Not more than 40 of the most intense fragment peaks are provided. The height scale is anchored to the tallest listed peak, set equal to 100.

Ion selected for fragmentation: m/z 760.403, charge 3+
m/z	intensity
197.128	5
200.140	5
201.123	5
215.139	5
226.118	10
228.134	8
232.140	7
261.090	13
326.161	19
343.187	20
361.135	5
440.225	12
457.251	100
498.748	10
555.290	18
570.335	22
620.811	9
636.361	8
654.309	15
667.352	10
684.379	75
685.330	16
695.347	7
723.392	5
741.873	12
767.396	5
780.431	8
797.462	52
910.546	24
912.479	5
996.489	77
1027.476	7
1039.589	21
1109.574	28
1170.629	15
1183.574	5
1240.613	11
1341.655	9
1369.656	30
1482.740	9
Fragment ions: y4+ = 457.251; b9+ = 996.489; y6+ = 684.379; y7+ = 797.462; b12+ = 1369.656; b10+ = 1109.574; y8+ = 910.546; y5+ = 570.335; y9+ = 1039.589; b2+ = 343.187; b2-NH3+ = 326.161; b10++ = 555.290; b12++ = 685.330; y10+ = 1170.629; int(ME) = 261.090; b13++ = 741.873; y4-NH3+ = 440.225; b11+ = 1240.613; y6-NH3+ = 667.352; b9++ = 498.748; int(PQ) = 226.118; a12+ = 1341.655; b13+ = 1482.740; b11++ = 620.811; y7-NH3+ = 780.431; int(LN) = 228.134; b5+ = 636.361; y2+ = 232.140; b6+ = 723.392; int(PV) = 197.128; int(LN-CO) = 200.140; int(SGTD) = 361.135
Leading candidate: WRPPVSGTDIMELLNLPQGR - 0.99
Mods: none; Formula: C101H163N29O29S; Theoretical neutral mass: 2278.1892 Da; Bond coverage: 12 of 19; From protein: PolyA polymerase family protein (CT0990, Q8KDQ5); Location: 414-433; Measured neutral mass: 2278.187 Da; Order not shown by the fragments: W1-R2, P3-V5, G7-D9, P17-Q18, G19-R20

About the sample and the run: Material from Chlorobaculum tepidum TLS was analysed. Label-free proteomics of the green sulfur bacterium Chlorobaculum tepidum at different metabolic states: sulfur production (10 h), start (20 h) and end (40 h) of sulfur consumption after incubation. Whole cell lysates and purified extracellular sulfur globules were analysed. The sample: material: whole cell lysate; time: 20 hours post incubation. Peptides were produced with trypsin as the protease. Dissociation method: HCD.